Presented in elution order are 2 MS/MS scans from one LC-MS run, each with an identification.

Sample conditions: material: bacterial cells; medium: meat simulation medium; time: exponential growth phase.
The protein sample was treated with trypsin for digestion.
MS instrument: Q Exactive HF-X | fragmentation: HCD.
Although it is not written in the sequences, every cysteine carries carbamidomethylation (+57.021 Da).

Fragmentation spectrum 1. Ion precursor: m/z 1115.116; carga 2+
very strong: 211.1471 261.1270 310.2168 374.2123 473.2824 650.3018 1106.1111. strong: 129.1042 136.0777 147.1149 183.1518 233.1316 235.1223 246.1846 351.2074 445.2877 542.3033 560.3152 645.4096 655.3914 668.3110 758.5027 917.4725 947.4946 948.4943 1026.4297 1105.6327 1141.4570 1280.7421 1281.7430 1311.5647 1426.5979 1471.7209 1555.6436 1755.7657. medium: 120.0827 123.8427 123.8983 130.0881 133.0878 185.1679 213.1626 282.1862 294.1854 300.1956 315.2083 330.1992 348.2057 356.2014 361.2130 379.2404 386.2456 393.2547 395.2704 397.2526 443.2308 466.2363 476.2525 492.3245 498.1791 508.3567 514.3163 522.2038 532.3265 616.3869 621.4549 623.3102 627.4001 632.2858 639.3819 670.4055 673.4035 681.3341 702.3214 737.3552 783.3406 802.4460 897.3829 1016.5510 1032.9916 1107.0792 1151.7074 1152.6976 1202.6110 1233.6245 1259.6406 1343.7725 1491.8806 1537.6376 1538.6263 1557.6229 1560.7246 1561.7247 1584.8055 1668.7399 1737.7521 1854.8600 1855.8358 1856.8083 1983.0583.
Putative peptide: HPIIALLPDQN[Deamidated]GVEDLGGTLR, 85%; or HPIIALLPDQ[Deamidated]NGVEDLGGTLR, 5%
The fragments leave the site open.
Molecular formula: C98H161N27O32; Protein: CTP synthase (pyrG, A0A1D2JY35); Stretches of unproven order: H1-P2, I4-A5, P8-D9, Q10-N11, G12-D15, L16-R21
Fragment assignments, assuming the first: 235.1223 is b2 | 330.1992 is b3-H2O | 348.2057 is b3 | 514.3163 is b5-H2O | 532.3265 is b5 | 616.3869 is y6 | 627.4001 is b6-H2O | 758.5027 is b7 | 1016.5510 is y10 | 1106.1111 is precursor-H2O 2+ | 1259.6406 is y12 | 1471.7209 is y14 | 1584.8055 is y15

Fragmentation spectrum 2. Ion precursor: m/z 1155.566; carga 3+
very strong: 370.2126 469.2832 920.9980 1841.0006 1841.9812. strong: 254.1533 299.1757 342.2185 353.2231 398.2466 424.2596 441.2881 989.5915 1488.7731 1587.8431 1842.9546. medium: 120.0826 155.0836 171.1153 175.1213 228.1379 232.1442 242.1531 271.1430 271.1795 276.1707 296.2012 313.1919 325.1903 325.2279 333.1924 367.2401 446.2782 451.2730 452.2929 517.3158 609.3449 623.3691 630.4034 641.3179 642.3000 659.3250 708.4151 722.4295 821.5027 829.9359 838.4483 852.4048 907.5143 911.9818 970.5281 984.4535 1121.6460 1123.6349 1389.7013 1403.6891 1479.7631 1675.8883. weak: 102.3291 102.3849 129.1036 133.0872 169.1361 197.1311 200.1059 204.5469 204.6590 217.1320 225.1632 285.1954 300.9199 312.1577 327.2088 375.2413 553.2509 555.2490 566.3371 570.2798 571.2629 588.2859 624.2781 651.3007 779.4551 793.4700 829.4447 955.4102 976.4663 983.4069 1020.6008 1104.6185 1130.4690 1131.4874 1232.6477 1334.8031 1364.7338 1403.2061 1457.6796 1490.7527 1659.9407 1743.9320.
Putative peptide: ATVANMAPEYGATCGFFPVDNETLNYLALTGR via the M+1 peak, 99%
Molecular formula: C153H231N39O49S2; Stretches of unproven order: A1-M6, P8-F16, P18-V19, N21-E22
Fragment assignments: 120.0826 is imm(F) | 155.0836 is b2-H2O | 175.1213 is y1 | 232.1442 is y2 | 254.1533 is b3-H2O | 325.1903 is b4-H2O | 333.1924 is y3 | 446.2782 is y4 | 517.3158 is y5 | 570.2798 is b6-H2O | 571.2629 is b6-NH3 | 588.2859 is b6 | 630.4034 is y6 | 641.3179 is b7-H2O | 642.3000 is b7-NH3 | 659.3250 is b7 | 793.4700 is y7 | 829.4447 is y15-H2O 2+ | 829.9359 is y15-NH3 2+ | 838.4483 is y15 2+ | 907.5143 is y8 | 911.9818 is y16 2+ | 1020.6008 is y9 | 1104.6185 is y10-NH3 | 1121.6460 is y10 | 1364.7338 is y12 | 1479.7631 is y13 | 1675.8883 is y15